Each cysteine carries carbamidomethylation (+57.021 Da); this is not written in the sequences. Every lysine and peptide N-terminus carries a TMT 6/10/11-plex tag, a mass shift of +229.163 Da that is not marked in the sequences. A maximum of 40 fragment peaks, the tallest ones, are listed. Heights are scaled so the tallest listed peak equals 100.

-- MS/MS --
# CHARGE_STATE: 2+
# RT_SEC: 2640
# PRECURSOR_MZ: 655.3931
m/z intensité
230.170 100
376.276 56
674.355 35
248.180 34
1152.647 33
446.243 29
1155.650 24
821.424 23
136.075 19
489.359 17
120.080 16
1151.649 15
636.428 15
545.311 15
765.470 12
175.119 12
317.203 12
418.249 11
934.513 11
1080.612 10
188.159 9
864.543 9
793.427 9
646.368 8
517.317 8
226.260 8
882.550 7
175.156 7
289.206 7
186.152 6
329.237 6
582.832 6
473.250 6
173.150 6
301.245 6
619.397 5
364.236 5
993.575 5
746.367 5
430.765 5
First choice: SEVEFLK (confidence 99%)
Molecular formula: C55[13C]8H102N10[15N]2O17 | Precursor mass error: +1.6 ppm | Intensity explained: 62% | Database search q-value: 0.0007 | Protein: Transmembrane protein 39B (TMEM39B, Q9GZU3)
Explained peaks:
376.28,y1
489.36,y2
636.43,y3
765.47,y4
864.54,y5
993.58,y6
317.20,b1
446.24,b2
545.31,b3
674.36,b4
821.42,b5
934.51,b6
619.40,y3-NH3
289.21,a1
418.25,a2
517.32,a3
793.43,a5
120.08,immonium F
230.17,intact tag

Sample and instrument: Organism of origin: Homo sapiens. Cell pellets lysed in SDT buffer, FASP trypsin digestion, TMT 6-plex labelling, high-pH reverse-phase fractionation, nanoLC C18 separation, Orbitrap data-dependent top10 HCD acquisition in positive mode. Sample details: strain: SaOS-2; material: osteosarcoma cells; tmt mix: MST4 overexpression and empty vector control, three replicates each. Protease used: trypsin. Measured on Orbitrap Fusion (HCD).